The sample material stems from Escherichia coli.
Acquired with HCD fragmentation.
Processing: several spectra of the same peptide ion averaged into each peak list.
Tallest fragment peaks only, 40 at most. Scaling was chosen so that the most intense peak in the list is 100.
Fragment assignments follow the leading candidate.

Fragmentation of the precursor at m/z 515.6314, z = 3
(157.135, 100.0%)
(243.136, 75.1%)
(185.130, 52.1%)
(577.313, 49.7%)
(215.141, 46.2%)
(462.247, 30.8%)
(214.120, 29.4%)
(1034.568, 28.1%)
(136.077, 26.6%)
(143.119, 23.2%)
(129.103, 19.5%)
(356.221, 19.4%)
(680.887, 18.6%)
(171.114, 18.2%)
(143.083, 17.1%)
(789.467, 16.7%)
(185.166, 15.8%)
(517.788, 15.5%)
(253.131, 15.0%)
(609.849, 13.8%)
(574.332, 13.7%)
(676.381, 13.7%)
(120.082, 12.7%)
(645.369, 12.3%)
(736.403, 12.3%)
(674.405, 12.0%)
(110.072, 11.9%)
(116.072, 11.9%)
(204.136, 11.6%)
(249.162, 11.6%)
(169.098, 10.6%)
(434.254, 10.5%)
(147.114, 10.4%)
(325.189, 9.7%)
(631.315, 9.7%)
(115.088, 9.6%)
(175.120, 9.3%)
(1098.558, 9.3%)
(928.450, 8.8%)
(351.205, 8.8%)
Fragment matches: [(115.088, "internal AA-28"), (120.082, "immonium F"), (129.103, "y1-18"), (143.083, "internal AA"), (143.119, "internal LG-28"), (147.114, "y1"), (157.135, "a2"), (171.114, "internal LG"), (185.130, "b2"), (204.136, "y2"), (214.120, "internal AAA"), (215.141, "internal IE-28"), (243.136, "internal IE"), (351.205, "y3"), (517.788, "y9^2"), (574.332, "y10^2"), (609.849, "y11^2"), (645.369, "y12^2"), (680.887, "y13^2"), (736.403, "y6"), (1034.568, "y9")]
Best match: ALAAALGQIEKQFGK
Certainty: confident, 99%
Other contenders: none close
PTMs: none
Formula: C70H117N19O20
Theoretical neutral mass: 1543.8722 Da
Matched intensity: 64%
Protein: Protein RecA (recA, P0A7G6)
Position in protein: 10-24
Protein's organism: Escherichia coli
Order not shown by the fragments: A1-L2, G7-I9, E10-Q12